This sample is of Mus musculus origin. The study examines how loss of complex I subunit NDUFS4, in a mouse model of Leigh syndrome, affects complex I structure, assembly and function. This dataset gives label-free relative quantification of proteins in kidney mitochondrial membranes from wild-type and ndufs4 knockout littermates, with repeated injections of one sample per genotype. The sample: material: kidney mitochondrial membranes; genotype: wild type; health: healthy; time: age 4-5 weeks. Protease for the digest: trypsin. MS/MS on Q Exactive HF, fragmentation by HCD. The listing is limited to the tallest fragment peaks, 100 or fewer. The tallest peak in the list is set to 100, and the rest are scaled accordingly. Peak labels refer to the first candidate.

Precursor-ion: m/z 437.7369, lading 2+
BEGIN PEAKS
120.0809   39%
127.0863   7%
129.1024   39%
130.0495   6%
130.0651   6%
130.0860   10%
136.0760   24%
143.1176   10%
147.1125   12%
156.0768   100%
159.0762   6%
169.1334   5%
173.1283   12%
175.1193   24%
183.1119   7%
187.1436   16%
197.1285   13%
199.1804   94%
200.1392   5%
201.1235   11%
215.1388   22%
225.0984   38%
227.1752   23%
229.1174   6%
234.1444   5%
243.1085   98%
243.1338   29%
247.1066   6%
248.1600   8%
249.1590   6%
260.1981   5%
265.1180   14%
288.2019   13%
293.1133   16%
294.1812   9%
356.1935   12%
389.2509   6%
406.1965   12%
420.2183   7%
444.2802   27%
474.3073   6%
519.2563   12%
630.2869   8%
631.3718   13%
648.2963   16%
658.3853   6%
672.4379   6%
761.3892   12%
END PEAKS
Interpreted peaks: 156.08 y1 +H, 243.11 y2 +S, 356.19 y3 +I, 519.26 y4 +Y, 648.30 y5 +E, 761.39 y6 +L, 227.18 b2 +IL, 225.10 y2-H2O, 630.29 y5-H2O, 199.18 a2, 173.13 int(IS-CO), 183.11 int(IS-H2O), 201.12 int(IS), 215.14 int(LE-CO), 243.13 int(LE), 265.12 int(EY-CO), 293.11 int(EY), 406.20 int(LEY), 136.08 imm Y
Sequences that fit:
#1 ILEYISH (confidence 99%)
Modified residues: none
Elemental formula: C41H63N9O12
Share of listed intensity explained: 63%
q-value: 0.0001
Protein's organism: Mus musculus
Order not fixed by the main ion series: none